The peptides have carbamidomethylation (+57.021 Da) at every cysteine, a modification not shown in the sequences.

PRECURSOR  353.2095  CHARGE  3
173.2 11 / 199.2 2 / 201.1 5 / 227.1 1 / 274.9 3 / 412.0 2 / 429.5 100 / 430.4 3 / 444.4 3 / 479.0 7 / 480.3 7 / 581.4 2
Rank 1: TVYIHGLVR - firm, 98%
Modified residues: none
Formula: C49H80N14O12
Matched intensity: 87%
Bonds covered: 4 of 8
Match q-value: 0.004
Protein: Valine--tRNA ligase (valS, Q6MQK8)
Species: Bdellovibrio bacteriovorus
Measured neutral mass: 1056.607 Da
Residues the ladder does not order: Y3-I4, G6-R9
Identified fragments:
444.4,y(4)
581.4,y(5)
429.5,y(7)^2
479.0,y(8)^2
201.1,b(2)
173.2,a(2)

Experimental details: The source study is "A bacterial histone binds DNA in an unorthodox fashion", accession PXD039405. Sample details: organism: Bdellovibrio bacteriovorus; material: cells; extract: sucrose gradient top fraction (soluble cytosolic proteins); method: LTQ Orbitrap Velos, CID, 120 min stepped gradient. Enzyme used for proteolysis: trypsin. The method of fragmentation was CID. Fragment tolerance: 0.5 m/z.